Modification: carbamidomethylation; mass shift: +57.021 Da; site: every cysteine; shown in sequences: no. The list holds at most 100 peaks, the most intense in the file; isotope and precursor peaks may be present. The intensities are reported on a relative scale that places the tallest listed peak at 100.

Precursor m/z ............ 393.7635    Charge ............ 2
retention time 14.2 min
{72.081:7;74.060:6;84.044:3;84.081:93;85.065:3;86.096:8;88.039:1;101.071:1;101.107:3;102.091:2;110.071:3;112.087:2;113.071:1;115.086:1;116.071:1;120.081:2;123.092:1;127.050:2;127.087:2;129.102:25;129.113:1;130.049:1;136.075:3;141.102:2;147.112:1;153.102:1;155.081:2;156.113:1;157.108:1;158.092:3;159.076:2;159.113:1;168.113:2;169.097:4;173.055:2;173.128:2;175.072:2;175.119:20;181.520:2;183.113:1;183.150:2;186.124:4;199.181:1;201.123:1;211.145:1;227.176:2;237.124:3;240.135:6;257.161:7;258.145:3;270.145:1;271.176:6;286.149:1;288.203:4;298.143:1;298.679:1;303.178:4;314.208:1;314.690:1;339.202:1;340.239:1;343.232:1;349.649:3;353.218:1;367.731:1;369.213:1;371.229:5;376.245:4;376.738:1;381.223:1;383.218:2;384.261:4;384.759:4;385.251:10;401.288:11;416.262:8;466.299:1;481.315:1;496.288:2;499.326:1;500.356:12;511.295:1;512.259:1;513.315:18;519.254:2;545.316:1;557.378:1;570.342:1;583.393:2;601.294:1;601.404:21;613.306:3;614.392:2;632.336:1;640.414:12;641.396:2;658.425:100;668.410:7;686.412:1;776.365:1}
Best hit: KGTVIIR (confident)
Modified residues: none; Theoretical neutral mass: 785.5123 Da; Precursor mass error: +0.2 ppm; Explained intensity: 70%; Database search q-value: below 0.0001; Source protein: cAMP-dependent protein kinase regulatory subunit (TGME49_242070, A0A125YLM6); Protein's organism: Toxoplasma gondii
Peaks accounted for: 72.081 is Imm-V | 74.060 is Imm-T | 84.081 is Imm-K-NH3 | 86.096 is Imm-L/I | 101.107 is a1 | 112.087 is Imm-R-NH3 | 129.113 is Imm-R | 157.108 is y1-H2O | 158.092 is y1-NH3 | 159.076 is int. GT | 168.113 is b2-H2O | 169.097 is b2-NH3 | 173.128 is int. TV-CO | 175.119 is y1 | 183.113 is int. TV-H2O | 186.124 is b2 | 199.181 is int. II-CO | 201.123 is int. TV | 227.176 is int. II | 240.135 is int. GTV-H2O | 258.145 is int. GTV | 270.145 is b3-NH3 | 271.176 is y2-NH3 | 288.203 is y2 | 314.208 is int. TVI | 369.213 is b4-NH3 | 371.229 is int. GTVI | 384.261 is y3-NH3 | 384.759 is prec-H2O^2+ | 385.251 is prec-NH3^2+ | 401.288 is y3 | 481.315 is b5-H2O | 499.326 is b5 | 500.356 is y4 | 583.393 is y5-H2O | 601.404 is y5 | 640.414 is y6-H2O | 641.396 is y6-NH3 | 658.425 is y6
Apparently also in the isolation window: DSVTYTEHAR, 3+, precursor 393.52. Ions: 383.218 is y3 | 512.259 is y4 | 613.306 is y5 | 776.365 is y6

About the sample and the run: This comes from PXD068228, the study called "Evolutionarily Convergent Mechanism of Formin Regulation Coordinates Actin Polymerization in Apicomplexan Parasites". This sample is of Toxoplasma gondii ME49 origin. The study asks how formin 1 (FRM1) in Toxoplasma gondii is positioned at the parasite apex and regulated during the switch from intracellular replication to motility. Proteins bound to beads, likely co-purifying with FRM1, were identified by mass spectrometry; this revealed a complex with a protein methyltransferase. Protein digestion was performed with trypsin. Tandem mass spectra were obtained on Orbitrap Eclipse.